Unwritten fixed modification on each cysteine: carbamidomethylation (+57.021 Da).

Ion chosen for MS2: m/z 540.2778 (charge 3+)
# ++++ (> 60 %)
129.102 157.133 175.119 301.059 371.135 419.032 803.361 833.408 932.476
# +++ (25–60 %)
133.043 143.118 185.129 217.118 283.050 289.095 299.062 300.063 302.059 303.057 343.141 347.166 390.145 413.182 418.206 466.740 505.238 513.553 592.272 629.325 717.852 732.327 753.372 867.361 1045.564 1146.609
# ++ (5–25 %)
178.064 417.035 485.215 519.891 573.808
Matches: {"LACQTIVGNKENSGK": "fairly confident"}
Calculated monoisotopic mass: 1617.8145 Da | Precursor mass error: -1.8 ppm | Explained intensity: 38%
Assigned peaks: 129.102 y1-H2O, 133.043 immonium C(cam), 157.133 a2, 185.129 b2, 390.145 internal CQT, 466.740 y9^2+, 573.808 y11^2+, 629.325 y12-NH3^2+, 717.852 y13^2+, 753.372 y14^2+, 833.408 y8, 932.476 y9, 1045.564 y10, 1146.609 y11

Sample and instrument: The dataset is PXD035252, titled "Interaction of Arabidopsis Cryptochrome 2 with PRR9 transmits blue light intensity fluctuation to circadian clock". Sample origin: Arabidopsis thaliana. Sample details: genotype: PRR9:PRR9-GFP transgenic; material: seedlings; treatment: blue light 40 µmol m-2 s-1; time: 5 h blue light from ZT0 (ZT5); medium: MS medium with 3% sucrose; extract: GFP-Trap immunoprecipitation of PRR9-GFP, on-bead trypsin digest. Digestion enzyme: trypsin. The instrument was Orbitrap Fusion Lumos, and the fragmentation method was HCD.